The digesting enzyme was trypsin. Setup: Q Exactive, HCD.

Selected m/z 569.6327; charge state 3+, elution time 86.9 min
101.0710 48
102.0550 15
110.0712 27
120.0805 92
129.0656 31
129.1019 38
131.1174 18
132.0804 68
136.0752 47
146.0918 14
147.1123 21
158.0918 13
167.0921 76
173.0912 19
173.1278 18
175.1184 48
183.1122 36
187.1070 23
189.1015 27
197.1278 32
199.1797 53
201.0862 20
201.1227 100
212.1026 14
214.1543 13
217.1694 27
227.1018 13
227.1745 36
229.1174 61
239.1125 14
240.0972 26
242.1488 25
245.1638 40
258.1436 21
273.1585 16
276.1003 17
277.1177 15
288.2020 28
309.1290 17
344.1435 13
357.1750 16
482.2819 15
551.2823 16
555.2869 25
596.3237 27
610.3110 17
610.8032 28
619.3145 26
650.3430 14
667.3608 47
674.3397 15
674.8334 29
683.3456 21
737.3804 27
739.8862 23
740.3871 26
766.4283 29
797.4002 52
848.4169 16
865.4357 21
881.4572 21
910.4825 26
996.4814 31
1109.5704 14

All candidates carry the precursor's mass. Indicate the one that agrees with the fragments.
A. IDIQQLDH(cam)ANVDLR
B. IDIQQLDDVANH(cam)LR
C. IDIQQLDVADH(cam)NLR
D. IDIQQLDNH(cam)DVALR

Option: B; peptide: IDIQQLDDVANH(cam)LR. Count the b and y ions that match: 11 for A, 15 for B, 12 for C and 12 for D.

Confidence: 0.90
Peak labels:
- imm Q, 101.07
- imm H, 110.07
- y1-NH3, 158.09
- y1, 175.12
- a2, 201.12
- b2, 229.12
- y2, 288.20
- int(LDD), 344.14
- int(DIQ), 357.18
- y3, 482.28
- y9++, 555.29
- y4, 596.32
- y10-H2O++, 610.31
- y10-NH3++, 610.80
- y10++, 619.31
- y5, 667.36
- y11-H2O++, 674.34
- y11-NH3++, 674.83
- y11++, 683.35
- y12++, 739.89
- y12++ isotope, 740.39
- y6, 766.43
- y13++, 797.40
- y7, 881.46
- y8, 996.48
- y9, 1109.57